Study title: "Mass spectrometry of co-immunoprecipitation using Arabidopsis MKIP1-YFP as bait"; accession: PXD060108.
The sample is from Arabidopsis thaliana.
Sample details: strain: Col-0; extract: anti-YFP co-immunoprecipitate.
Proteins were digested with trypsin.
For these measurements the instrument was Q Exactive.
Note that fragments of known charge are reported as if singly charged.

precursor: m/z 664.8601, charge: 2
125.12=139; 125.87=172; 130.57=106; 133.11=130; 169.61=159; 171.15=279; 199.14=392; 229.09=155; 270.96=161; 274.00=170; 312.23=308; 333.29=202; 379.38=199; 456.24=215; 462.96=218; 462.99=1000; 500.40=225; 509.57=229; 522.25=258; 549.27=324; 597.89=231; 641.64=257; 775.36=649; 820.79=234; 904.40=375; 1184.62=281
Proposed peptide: VVLLEPEPSSMK, probability 0.90
Modified residues: none
Molecular formula: C59H101N13O19S
Calculated monoisotopic mass: 1327.7057 Da
Intensity explained: 33%
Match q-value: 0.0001
Protein: Serine/threonine-protein phosphatase 7 (PP7, Q9FN02)
Protein positions: 219-230
Interpreted peaks:
ion	m/z
y7	775.36
b2	199.14
y8	904.40
y5	549.27
b3	312.23
a2	171.15